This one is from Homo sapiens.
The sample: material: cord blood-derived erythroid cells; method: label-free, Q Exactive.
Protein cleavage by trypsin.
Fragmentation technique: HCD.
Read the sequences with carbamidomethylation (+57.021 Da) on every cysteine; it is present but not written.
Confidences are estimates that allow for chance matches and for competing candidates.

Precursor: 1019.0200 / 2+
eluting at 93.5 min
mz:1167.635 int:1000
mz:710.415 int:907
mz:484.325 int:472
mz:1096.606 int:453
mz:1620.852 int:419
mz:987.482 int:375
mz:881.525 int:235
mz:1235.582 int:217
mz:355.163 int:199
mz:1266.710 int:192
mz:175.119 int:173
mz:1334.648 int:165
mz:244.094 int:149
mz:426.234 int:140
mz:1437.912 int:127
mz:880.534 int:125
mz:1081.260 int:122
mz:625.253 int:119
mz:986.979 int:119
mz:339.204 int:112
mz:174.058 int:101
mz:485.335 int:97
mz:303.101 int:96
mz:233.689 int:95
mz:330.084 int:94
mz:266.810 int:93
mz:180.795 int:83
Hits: {"ATENPEQVASEGLPEPVLR via the M+1 peak": "probable, 90%"}
Modified residues: none
Chemical formula: C87H142N24O32
Calculated mass: 2035.0222 Da
Taxon: Homo sapiens
Labelled peaks:
mz:1167.635 int:1000 [y11]
mz:710.415 int:907 [y6]
mz:484.325 int:472 [y4]
mz:1096.606 int:453 [y10]
mz:1620.852 int:419 [y15]
mz:987.482 int:375 [?]
mz:881.525 int:235 [?]
mz:1235.582 int:217 [?]
mz:355.163 int:199 [internal PEQ]
mz:1266.710 int:192 [y12]
mz:175.119 int:173 [y1]
mz:1334.648 int:165 [?]
mz:244.094 int:149 [internal EN]
mz:426.234 int:140 [?]
mz:1437.912 int:127 [?]
mz:880.534 int:125 [y8]
mz:1081.260 int:122 [?]
mz:625.253 int:119 [b6-NH3]
mz:986.979 int:119 [?]
mz:339.204 int:112 [?]
mz:174.058 int:101 [?]
mz:485.335 int:97 [?]
mz:303.101 int:96 [?]
mz:233.689 int:95 [?]
mz:330.084 int:94 [?]
mz:266.810 int:93 [?]
mz:180.795 int:83 [?]